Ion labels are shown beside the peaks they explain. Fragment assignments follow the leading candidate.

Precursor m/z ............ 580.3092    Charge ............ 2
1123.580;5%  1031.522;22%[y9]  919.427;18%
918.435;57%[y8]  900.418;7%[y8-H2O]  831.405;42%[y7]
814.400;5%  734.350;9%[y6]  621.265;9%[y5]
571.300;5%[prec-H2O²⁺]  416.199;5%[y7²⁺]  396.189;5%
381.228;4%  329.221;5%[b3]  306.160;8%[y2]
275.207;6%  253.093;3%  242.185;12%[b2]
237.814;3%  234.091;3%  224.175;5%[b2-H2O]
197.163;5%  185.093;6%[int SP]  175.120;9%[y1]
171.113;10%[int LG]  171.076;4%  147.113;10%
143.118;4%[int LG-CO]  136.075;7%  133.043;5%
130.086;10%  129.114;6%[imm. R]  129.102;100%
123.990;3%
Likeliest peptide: KLSPLGEEMR
Certainty: 0.99
Mods: none
Molecular formula: C49H86N14O16S
Precursor error: -2.5 ppm
Intensity explained: 53%
Cleavages seen: 7 of 9
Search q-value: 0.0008
Peptide ends: one end was not made by the enzyme
Order taken from the database: G6-E8

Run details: The sample: organism: Plasmodium falciparum. The proteins were cleaved with trypsin. Which fragmentation method? HCD.